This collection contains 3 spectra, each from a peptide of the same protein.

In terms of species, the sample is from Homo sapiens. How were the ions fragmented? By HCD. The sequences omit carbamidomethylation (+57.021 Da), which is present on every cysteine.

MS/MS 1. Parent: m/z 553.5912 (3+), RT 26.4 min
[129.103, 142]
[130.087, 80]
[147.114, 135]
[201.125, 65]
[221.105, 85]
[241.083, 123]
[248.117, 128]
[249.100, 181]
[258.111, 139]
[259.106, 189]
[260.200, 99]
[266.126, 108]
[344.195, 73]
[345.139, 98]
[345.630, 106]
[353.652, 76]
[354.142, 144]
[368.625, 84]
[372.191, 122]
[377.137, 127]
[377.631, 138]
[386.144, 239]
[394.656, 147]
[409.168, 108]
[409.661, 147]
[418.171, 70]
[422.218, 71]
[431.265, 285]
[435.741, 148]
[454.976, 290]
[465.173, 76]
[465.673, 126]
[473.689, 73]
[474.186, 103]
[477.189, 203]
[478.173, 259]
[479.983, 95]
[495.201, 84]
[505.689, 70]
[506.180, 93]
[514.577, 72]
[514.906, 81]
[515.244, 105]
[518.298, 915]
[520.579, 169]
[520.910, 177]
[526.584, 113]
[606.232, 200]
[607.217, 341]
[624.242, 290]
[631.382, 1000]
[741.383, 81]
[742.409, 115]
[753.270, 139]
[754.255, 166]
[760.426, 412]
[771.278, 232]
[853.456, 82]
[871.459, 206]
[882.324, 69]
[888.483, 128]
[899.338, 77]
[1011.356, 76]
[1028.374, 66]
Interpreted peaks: 129.10 -> y1-18, 130.09 -> y1-17, 147.11 -> y1, 201.13 -> int(LS), 248.12 -> b2-18, 249.10 -> b2-17, 258.11 -> int(QE), 259.11 -> int(SGN), 260.20 -> y2, 266.13 -> b2, 372.19 -> int(LSGN), 377.14 -> b6-18^2, 377.63 -> b6-17^2, 386.14 -> b6^2, 431.27 -> y4, 435.74 -> y8-18^2, 477.19 -> b4-18, 478.17 -> b4-17, 495.20 -> b4, 505.69 -> b8-18^2, 506.18 -> b8-17^2, 518.30 -> y5, 606.23 -> b5-18, 607.22 -> b5-17, 624.24 -> b5, 631.38 -> y6, 742.41 -> y7-18, 753.27 -> b6-18, 754.26 -> b6-17, 760.43 -> y7, 771.28 -> b6, 871.46 -> y8-17, 888.48 -> y8, 899.34 -> b7, 1011.36 -> b8-17, 1028.37 -> b8
Best match: QHNDEM[+15.9949]QELSGNIK (confidence 99%)

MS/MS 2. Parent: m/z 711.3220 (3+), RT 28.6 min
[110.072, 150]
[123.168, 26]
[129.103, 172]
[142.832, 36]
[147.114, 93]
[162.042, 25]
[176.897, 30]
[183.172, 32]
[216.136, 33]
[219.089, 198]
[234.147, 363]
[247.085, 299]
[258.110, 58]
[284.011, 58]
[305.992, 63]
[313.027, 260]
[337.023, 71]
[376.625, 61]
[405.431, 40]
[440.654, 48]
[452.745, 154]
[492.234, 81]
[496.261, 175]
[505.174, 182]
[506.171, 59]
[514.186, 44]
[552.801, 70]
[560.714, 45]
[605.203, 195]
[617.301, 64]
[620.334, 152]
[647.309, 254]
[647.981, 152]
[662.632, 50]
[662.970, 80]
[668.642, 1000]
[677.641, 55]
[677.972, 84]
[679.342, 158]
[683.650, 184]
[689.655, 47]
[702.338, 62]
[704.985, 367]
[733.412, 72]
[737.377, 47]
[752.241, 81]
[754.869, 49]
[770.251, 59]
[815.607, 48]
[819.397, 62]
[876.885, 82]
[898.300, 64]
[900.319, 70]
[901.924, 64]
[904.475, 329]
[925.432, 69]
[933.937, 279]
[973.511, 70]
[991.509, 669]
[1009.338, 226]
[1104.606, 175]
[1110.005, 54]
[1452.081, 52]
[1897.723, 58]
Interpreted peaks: 110.07 -> imm(H), 129.10 -> y1-18, 147.11 -> y1, 216.14 -> y2-18, 234.15 -> y2, 452.75 -> y8^2, 492.23 -> y4, 496.26 -> y9^2, 506.17 -> b8-17^2, 552.80 -> y10^2, 620.33 -> y5, 668.64 -> y17^3, 733.41 -> y6, 754.87 -> y13^2, 819.40 -> y14^2, 876.89 -> y15^2, 904.48 -> y8, 925.43 -> y16-17^2, 933.94 -> y16^2, 973.51 -> y9-18, 991.51 -> y9, 1104.61 -> y10
Best match: QHNDEM[+15.9949]QELSGNIKEESK (confidence 90%)

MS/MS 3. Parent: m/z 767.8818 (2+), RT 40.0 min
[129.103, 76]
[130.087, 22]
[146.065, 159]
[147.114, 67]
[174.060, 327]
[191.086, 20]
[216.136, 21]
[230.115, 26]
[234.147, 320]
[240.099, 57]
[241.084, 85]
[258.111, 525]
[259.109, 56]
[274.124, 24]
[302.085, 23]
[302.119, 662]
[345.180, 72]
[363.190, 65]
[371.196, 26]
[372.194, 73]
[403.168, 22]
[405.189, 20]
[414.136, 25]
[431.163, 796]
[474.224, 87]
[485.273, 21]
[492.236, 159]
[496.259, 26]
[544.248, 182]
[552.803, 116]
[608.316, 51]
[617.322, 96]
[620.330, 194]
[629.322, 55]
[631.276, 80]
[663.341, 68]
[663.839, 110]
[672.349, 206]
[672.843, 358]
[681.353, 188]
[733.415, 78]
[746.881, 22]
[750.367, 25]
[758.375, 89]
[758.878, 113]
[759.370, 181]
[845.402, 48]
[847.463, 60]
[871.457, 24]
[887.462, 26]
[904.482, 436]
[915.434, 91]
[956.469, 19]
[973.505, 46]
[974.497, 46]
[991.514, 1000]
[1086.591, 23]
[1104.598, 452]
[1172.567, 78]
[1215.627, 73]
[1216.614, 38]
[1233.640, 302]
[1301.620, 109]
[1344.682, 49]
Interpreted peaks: 129.10 -> y1-18, 130.09 -> y1-17, 146.07 -> a1, 147.11 -> y1, 174.06 -> b1, 216.14 -> y2-18, 230.12 -> int(QE-28), 234.15 -> y2, 240.10 -> int(QE-18), 258.11 -> int(QE), 274.12 -> a2, 302.12 -> b2, 345.18 -> y3-18, 363.19 -> y3, 371.20 -> int(QEL), 403.17 -> a3, 414.14 -> b3-17, 431.16 -> b3, 474.22 -> y4-18, 485.27 -> int(NIKE), 492.24 -> y4, 496.26 -> y9^2, 544.25 -> b4, 552.80 -> y10^2, 608.32 -> y11-18^2, 617.32 -> y11^2, 620.33 -> y5, 631.28 -> b5, 672.35 -> y12-18^2, 672.84 -> y12-17^2, 681.35 -> y12^2, 733.42 -> y6, 758.88 -> prec-18^2, 759.37 -> prec-17^2, 847.46 -> y7, 887.46 -> y8-17, 904.48 -> y8, 915.43 -> b8, 973.51 -> y9-18, 991.51 -> y9, 1086.59 -> y10-18, 1104.60 -> y10, 1172.57 -> b10, 1215.63 -> y11-18, 1216.61 -> y11-17, 1233.64 -> y11, 1301.62 -> b11, 1344.68 -> y12-17
Best match: [+42.0106]-MQELSGNIKEESK (confidence 99%)

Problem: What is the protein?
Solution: Coiled-coil domain-containing protein 102B (CCDC102B, Q68D86).

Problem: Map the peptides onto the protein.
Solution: QHNDEMQELSGNIK (319-332), QHNDEMQELSGNIKEESK (319-336), MQELSGNIKEESK (324-336).

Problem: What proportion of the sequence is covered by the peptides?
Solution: 18 of 513 residues covered (4%).